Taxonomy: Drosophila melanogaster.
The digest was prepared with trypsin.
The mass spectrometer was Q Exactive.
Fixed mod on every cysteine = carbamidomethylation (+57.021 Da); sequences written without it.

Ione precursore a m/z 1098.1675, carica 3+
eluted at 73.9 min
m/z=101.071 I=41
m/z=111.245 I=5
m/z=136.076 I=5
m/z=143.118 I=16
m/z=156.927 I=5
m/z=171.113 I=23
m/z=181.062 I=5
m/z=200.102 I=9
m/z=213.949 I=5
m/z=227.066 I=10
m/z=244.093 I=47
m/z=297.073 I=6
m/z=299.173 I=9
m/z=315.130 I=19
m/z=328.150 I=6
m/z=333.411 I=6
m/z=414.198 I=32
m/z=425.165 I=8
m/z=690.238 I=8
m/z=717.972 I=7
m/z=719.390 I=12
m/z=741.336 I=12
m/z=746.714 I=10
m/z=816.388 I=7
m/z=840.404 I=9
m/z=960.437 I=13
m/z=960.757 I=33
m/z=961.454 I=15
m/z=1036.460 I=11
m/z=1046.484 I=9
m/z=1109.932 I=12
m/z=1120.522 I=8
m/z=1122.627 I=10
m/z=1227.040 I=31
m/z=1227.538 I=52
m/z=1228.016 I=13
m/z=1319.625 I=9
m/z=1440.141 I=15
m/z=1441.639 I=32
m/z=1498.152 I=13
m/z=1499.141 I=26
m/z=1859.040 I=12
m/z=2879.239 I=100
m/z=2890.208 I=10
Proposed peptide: VAQDPTEVTNM[Oxidation]NPYSFYDELQDKSELDK (prob. 0.90)
Mods: oxidation on M11
Theoretical neutral mass: 3291.4765 Da
Precursor mass error: +1.3 ppm
Backbone bonds with an ion: 7 of 27
Protein match: Male fertility factor kl5 (kl-5, Q5LJN5)
Measured neutral mass: 3291.481 Da
Order not fixed by the main ion series: V1-A2, P5-E7, T9-Y17, D18-D22, K23-K28
Labelled peaks:
1227.538  y20++ M+1
101.071  imm(Q)
414.198  b4+
1227.040  y20++
171.113  b2+
315.130  int AQD
143.118  a2+
1440.141  y24++
719.390  y6+
741.336  b7+
299.173  b3+
1319.625  y11+
840.404  b8+
328.150  int PTE
136.076  imm(Y)